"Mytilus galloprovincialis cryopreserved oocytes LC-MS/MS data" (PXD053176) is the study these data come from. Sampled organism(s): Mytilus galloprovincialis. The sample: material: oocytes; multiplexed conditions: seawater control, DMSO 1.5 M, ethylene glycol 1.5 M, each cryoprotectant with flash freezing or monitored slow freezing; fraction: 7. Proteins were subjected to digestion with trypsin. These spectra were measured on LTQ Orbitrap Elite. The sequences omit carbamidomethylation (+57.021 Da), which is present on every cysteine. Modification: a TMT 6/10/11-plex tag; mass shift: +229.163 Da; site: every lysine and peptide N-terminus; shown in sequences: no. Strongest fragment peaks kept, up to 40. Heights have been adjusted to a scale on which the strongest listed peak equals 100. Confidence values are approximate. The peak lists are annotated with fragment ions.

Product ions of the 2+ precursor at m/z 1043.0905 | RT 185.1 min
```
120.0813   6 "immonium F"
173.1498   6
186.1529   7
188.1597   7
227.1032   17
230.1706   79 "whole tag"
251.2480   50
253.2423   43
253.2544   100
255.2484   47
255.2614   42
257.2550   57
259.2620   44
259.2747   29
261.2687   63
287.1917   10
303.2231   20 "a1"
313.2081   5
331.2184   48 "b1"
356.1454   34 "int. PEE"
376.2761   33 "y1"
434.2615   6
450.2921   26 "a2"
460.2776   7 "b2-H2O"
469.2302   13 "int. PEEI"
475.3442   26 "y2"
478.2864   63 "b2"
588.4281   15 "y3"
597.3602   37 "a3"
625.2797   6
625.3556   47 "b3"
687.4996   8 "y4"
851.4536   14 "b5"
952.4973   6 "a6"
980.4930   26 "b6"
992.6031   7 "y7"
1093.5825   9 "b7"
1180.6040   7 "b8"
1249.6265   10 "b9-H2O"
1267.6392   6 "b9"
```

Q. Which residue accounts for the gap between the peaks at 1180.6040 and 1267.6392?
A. Measured gap 87.0352 versus residue mass 87.0320: a match to serine (S).

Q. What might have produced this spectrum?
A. TFFPEEISSMVLVK
How sure: near certain, 99%

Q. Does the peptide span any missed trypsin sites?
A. No.